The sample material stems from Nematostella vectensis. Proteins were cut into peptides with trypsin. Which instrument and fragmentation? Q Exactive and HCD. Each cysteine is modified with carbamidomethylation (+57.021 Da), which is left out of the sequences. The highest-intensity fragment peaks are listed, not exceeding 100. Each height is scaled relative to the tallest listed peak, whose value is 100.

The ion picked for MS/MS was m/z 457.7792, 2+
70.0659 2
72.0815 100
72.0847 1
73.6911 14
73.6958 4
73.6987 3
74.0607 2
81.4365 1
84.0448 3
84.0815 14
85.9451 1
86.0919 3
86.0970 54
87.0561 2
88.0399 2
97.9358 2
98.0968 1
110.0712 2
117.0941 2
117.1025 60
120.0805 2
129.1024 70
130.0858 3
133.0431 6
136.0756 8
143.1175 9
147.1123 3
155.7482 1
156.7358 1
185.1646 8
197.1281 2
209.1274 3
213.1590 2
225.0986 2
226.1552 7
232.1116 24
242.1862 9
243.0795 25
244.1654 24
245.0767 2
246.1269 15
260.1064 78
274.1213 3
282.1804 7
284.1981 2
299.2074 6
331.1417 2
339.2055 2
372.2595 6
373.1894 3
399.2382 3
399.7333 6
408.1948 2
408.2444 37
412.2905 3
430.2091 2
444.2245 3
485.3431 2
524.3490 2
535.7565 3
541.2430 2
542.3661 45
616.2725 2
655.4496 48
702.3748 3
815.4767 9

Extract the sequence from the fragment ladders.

The precursor, m/z 457.7792 with charge state 2+, has neutral mass 913.544 Da.

y ladder as read from the C-terminus, with water plus a proton (19.018) as the base:
y1 147.1123: +128.0945 = K
y2 244.1654: +97.0531 = P
y3 372.2595: +128.0941 = K
y4 485.3431: +113.0836 = L/I
y5 542.3661: +57.0230 = G
y6 655.4496: +113.0835 = L/I
y7 815.4767: +160.0271 = C(+57.02)
The last y ion falls 99.07 short of MH+, which corresponds to V

b series, N-terminal residue first, counted from a proton (1.007):
b2 260.1064: +259.0991 = possibly C(+57.02) + V, or M + Q
b3 373.1894: +113.0830 = L/I
b4 430.2091: +57.0197 = G

The match is the peptide VCIGLKPK. Its calculated mass is 913.542 Da. The masses do not tell L from I, so that choice is not read from the ladders.

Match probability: 0.99
Peak assignments: 147.1123 -> y1 +K | 244.1654 -> y2 +P | 372.2595 -> y3 +K | 485.3431 -> y4 +L | 542.3661 -> y5 +G | 655.4496 -> y6 +I | 815.4767 -> y7 +C | 408.2444 -> y7²⁺ | 260.1064 -> b2 +VC | 373.1894 -> b3 +I | 430.2091 -> b4 +G | 129.1024 -> y1-H2O | 130.0858 -> y1-NH3 | 226.1552 -> y2-H2O | 399.7333 -> y7-NH3²⁺ | 232.1116 -> a2 | 242.1862 -> internal-LK | 246.1269 -> internal-CI-CO | 274.1213 -> internal-CI | 284.1981 -> internal-IGL | 299.2074 -> internal-GLK | 331.1417 -> internal-CIG | 412.2905 -> internal-IGLK | 444.2245 -> internal-CIGL | 70.0659 -> P immonium | 72.0815 -> V immonium | 84.0815 -> K-NH3 immonium | 86.0970 -> L/I immonium | 133.0431 -> C(cam) immonium